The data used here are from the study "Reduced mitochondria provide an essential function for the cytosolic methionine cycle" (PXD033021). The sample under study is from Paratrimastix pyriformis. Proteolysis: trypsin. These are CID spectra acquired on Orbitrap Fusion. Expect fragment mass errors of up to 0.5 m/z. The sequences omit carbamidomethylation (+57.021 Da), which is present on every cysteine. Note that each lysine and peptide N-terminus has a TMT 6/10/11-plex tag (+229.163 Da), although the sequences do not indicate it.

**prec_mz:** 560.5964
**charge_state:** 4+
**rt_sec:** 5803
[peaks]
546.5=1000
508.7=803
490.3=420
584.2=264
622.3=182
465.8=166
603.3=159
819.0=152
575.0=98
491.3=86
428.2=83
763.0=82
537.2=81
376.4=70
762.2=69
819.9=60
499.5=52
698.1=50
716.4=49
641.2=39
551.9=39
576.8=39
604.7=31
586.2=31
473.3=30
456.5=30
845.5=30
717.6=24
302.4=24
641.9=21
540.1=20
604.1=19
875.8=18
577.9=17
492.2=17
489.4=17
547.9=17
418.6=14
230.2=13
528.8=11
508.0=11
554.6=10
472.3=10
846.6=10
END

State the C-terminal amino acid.
Lysine, i.e. K.

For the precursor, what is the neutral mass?
2238.356 Da, obtained as 4 × (m/z − 1.00728).

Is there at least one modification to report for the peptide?
No, none to report.

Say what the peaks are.
mz,ion
376.4,y_1
490.3,y_2
603.3,y_3
302.4,y_3++
716.4,y_4
845.5,y_5
576.8,b_6++
641.2,b_7++
428.2,b_7+++
698.1,b_8++
465.8,b_8+++
819.0,b_10++
546.5,b_10+++
584.2,b_11+++
622.3,b_12+++
473.3,y_2-NH3
508.7,b_9+++ or b_5++
491.3,y_2 isotope
717.6,y_4 isotope
846.6,y_5 isotope

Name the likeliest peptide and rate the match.
VKEVTHELELINK
Conf.: confident